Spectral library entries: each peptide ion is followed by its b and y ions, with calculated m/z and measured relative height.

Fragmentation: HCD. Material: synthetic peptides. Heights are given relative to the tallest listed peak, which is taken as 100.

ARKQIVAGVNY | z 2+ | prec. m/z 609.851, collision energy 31
182.081|37 y1;
296.124|100 y2;
348.729|6 b6²⁺;
356.240|3 b3;
384.248|10 b7²⁺;
395.193|5 y3;
412.759|35 b8²⁺;
452.214|2 y4;
462.293|32 b9²⁺;
484.299|14 b4;
519.314|68 b10²⁺;
523.251|8 y5;
597.383|26 b5;
622.320|3 y6;
696.452|55 b6;
767.489|41 b7;
824.510|46 b8;
923.578|81 b9;
1037.621|15 b10

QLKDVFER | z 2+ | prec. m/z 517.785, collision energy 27
175.119|37 y1;
242.150|15 b2;
304.162|10 y2;
397.214|37 y6²⁺;
451.230|41 y3;
453.756|10 y7²⁺;
485.272|7 b4;
550.298|58 y4;
665.325|97 y5;
793.420|100 y6;
906.504|7 y7

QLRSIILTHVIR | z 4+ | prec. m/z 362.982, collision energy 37
175.119|64 y1;
262.669|67 y4²⁺;
288.203|53 y2;
313.193|27 y5²⁺;
369.735|5 y6²⁺;
387.271|100 y3;
398.251|5 b3;
426.277|2 y7²⁺;
485.283|29 b4;
524.330|53 y4;
526.335|2 y9²⁺;
598.367|11 b5;
625.378|51 y5;
738.462|16 y6;
851.546|1 y7

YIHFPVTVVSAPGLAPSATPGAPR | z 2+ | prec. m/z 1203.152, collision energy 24
272.172|6 y2;
414.214|64 b3;
497.283|17 y5;
561.282|100 b4;
598.331|4 y6;
658.335|3 b5;
757.403|13 b6;
853.453|23 y9;
858.451|7 b7;
923.015|4 y20²⁺;
924.490|12 y10;
957.519|18 b8;
996.549|9 y21²⁺;
1037.574|2 y11;
1056.588|24 b9;
1065.079|35 y22²⁺;
1094.595|2 y12;
1121.621|1 y23²⁺;
1143.620|9 b10;
1191.648|75 y13;
1214.657|29 b11;
1262.685|14 y14;
1349.717|26 y15;
1448.786|24 y16;
1481.815|6 b14;
1547.854|7 y17;
1552.852|9 b15;
1648.902|9 y18;
1649.905|8 b16;
1747.970|2 y19;
1845.023|60 y20;
1909.022|4 b19;
1992.091|7 y21

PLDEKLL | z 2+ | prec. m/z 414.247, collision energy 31
132.102|95 y1;
211.144|38 b2;
245.186|48 y2;
326.171|100 b3;
348.700|33 b6²⁺;
455.214|81 b4;
583.309|71 b5;
617.350|29 y5;
730.435|59 y6

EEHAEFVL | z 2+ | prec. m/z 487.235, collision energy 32
132.102|73 y1;
231.170|13 y2;
396.151|20 b3;
467.188|26 b4;
596.231|73 b5;
743.299|100 b6;
842.368|15 b7

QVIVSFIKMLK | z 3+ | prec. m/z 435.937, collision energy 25
147.113|17 y1;
228.134|8 b2;
260.170|4 y4²⁺;
260.197|4 y2;
316.712|8 y5²⁺;
390.246|9 y6²⁺;
391.237|9 y3;
433.762|91 y7²⁺;
483.296|100 y8²⁺;
519.332|23 y4;
539.838|60 y9²⁺;
580.349|6 b10²⁺;
589.372|8 y10²⁺;
632.416|19 y5;
779.485|9 y6;
866.517|43 y7;
965.585|8 y8

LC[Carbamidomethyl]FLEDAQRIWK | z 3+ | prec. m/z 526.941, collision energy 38
147.113|30 y1;
274.122|44 b2;
333.192|32 y2;
401.240|13 y6²⁺;
421.190|28 b3;
446.276|6 y3;
458.754|10 y7²⁺;
523.275|18 y8²⁺;
579.817|33 y9²⁺;
602.377|19 y4;
653.351|21 y10²⁺;
730.436|24 y5;
733.366|9 y11²⁺;
801.473|68 y6;
916.500|76 y7;
1045.542|100 y8;
1133.541|6 b9;
1158.627|42 y9;
1305.695|3 y10

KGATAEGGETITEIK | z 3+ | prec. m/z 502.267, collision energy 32
147.113|24 y1;
186.124|2 b2;
257.161|5 b3;
260.197|45 y2;
279.648|9 b6²⁺;
302.189|5 y5²⁺;
308.158|9 b7²⁺;
336.669|3 b8²⁺;
352.713|3 y6²⁺;
358.208|8 b4;
389.239|10 y3;
401.190|1 b9²⁺;
429.246|39 b5;
451.714|4 b10²⁺;
490.287|100 y4;
558.288|27 b6;
603.371|42 y5;
615.310|17 b7;
672.331|35 b8;
704.419|54 y6;
801.374|35 b9;
833.461|8 y7;
890.483|4 y8;
902.421|15 b10;
947.504|8 y9;
1076.547|1 y10

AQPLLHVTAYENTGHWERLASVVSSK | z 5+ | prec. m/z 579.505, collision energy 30
147.113|27 y1;
200.103|100 b2;
234.145|15 y2;
321.177|25 y3;
420.245|11 y4;
466.921|6 y12³⁺;
473.788|4 y9²⁺;
519.314|3 y5;
519.611|7 y14³⁺;
538.309|11 y10²⁺;
557.625|15 y15³⁺;
600.639|10 y16³⁺;
606.346|10 y6;
612.325|4 b11²⁺;
631.349|28 y11²⁺;
654.994|20 y17³⁺;
678.673|17 y18³⁺;
699.878|21 y12²⁺;
712.355|25 y19³⁺;
728.389|52 y13²⁺;
745.378|15 y20³⁺;
778.913|32 y14²⁺;
791.065|31 y21³⁺;
792.401|10 b21³⁺;
828.759|10 y22³⁺;
835.934|48 y15²⁺;
900.455|27 y16²⁺;
974.471|14 b17²⁺;
981.987|14 y17²⁺;
1017.506|20 y18²⁺;
1068.029|21 y19²⁺;
1117.564|10 y20²⁺

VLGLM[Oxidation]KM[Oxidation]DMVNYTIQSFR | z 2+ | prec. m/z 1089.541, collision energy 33
175.119|47 y1;
213.160|25 b2;
270.181|82 b3;
322.187|15 y2;
383.265|22 b4;
409.219|33 y3;
530.301|13 b5;
537.278|51 y4;
650.362|33 y5;
658.396|7 b6;
751.410|44 y6;
824.895|18 y13²⁺;
898.412|16 y14²⁺;
914.473|36 y7;
920.458|4 b8;
954.954|5 y15²⁺;
983.465|16 y16²⁺;
1028.516|100 y8;
1040.007|7 y17²⁺;
1127.584|58 y9;
1258.625|40 y10;
1373.652|62 y11;
1520.687|36 y12;
1528.721|4 b13;
1648.782|16 y13

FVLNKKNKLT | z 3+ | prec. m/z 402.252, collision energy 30
120.066|30 y1;
233.150|8 y2;
247.144|21 b2;
361.245|4 y3;
366.242|5 y6²⁺;
423.264|26 y7²⁺;
475.287|7 y4;
479.806|100 y8²⁺;
486.803|2 b8²⁺;
529.340|49 y9²⁺;
543.345|2 b9²⁺;
602.366|6 b5;
603.382|11 y5;
731.477|11 y6;
845.520|9 y7

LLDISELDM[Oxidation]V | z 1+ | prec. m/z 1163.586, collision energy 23
380.149|17 y3;
455.286|20 b4;
493.233|33 y4;
622.275|32 y5;
671.361|90 b6;
709.307|87 y6;
784.445|98 b7;
822.391|20 y7;
899.472|100 b8;
937.418|39 y8;
1046.507|94 b9

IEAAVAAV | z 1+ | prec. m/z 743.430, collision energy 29
189.123|8 y2;
243.134|10 b2;
260.160|7 y3;
314.171|35 b3;
359.229|18 y4;
385.208|86 b4;
430.266|5 y5;
484.277|100 b5;
501.303|9 y6;
555.314|100 b6;
626.351|94 b7